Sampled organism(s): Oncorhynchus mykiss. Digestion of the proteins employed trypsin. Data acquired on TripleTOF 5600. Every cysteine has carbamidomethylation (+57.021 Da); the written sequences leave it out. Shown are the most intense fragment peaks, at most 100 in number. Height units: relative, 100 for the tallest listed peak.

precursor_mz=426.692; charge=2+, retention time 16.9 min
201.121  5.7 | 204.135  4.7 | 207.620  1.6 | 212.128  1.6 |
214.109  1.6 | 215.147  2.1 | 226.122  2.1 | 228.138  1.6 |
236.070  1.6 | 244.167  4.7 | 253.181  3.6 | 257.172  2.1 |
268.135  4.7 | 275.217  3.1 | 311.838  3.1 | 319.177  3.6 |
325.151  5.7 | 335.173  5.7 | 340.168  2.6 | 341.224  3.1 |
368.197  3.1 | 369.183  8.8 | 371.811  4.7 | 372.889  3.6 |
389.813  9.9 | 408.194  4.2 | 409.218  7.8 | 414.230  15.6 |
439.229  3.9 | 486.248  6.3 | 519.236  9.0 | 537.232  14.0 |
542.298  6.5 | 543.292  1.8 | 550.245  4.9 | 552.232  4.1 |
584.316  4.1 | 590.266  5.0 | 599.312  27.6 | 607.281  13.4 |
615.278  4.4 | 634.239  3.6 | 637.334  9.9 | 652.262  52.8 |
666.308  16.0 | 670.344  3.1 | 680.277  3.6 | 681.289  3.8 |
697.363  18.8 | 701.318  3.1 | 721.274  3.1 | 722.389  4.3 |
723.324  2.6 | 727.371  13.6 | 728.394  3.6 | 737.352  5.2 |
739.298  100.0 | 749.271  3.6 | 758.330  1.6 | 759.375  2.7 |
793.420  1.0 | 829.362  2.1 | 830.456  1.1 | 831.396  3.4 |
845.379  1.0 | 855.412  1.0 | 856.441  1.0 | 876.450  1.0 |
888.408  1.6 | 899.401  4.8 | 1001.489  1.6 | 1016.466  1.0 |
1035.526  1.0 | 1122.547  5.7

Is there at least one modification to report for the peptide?
No.

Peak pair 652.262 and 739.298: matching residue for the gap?
Delta = 87.036; match: serine (S) (residue mass 87.032).

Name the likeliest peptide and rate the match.
* LSDSDMGK, probability 98%

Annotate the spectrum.
mz,ion
739.298,y7+
652.262,y6+
537.232,y5+
335.173,y3+
201.121,b2+
204.135,y2+
634.239,y6-H2O+
721.274,y7-H2O+

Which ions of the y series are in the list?
y2, y3, y5, y6 and y7.

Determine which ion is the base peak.
m/z 739.298 corresponds to y7+, i.e. the last 7 residues (SDSDMGK), charge 1+.

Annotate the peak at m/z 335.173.
You are looking at y3+ at m/z 335.173, which corresponds to the last 3 residues (MGK), charge 1+.

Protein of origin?
Uncharacterized protein (GSONMT00001673001, A0A060X8S9), residues 207 to 214; the same sequence is also encoded elsewhere (other genes: 1).